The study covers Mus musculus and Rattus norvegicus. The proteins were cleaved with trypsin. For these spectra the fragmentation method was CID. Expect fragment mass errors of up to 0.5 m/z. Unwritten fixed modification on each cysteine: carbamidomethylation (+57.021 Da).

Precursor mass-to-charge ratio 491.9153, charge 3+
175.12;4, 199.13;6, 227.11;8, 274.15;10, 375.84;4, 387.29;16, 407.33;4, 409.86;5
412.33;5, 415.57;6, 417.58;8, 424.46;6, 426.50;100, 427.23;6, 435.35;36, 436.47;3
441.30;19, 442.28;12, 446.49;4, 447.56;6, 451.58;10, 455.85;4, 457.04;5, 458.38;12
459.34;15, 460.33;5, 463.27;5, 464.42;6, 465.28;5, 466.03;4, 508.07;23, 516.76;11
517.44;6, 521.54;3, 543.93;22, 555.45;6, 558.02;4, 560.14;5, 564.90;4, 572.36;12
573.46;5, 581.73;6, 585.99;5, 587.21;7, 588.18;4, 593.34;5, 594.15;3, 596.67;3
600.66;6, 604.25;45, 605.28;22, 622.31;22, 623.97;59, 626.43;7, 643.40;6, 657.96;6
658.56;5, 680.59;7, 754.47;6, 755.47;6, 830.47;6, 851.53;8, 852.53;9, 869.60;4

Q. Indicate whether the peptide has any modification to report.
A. Yes. Mods: cyclisation to pyroglutamate on the N-terminus.

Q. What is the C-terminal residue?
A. The residue is arginine (R).

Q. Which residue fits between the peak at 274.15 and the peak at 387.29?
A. Difference 113.14, in line with leucine or isoleucine (L/I) (residue mass 113.08).

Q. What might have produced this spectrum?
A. {"[Gln->pyro-Glu]-QTTQYPEANALVR": "confident"}

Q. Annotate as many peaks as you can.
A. 175.12: y1, 274.15: y2, 387.29: y3, 426.50: y8-H2O^2, 435.35: y8^2, 441.30: y4-NH3, 451.58: b8^2, 458.38: y4, 516.76: y9^2, 572.36: y5, 573.46: y5 iso1, 622.31: y11-H2O^2, 643.40: y6, 869.60: y8

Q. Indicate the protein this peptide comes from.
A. Complement C1q subcomponent subunit C (C1qc, Q02105, Mus musculus), residues 128 to 140 (not unique: other genes encoding it, 1).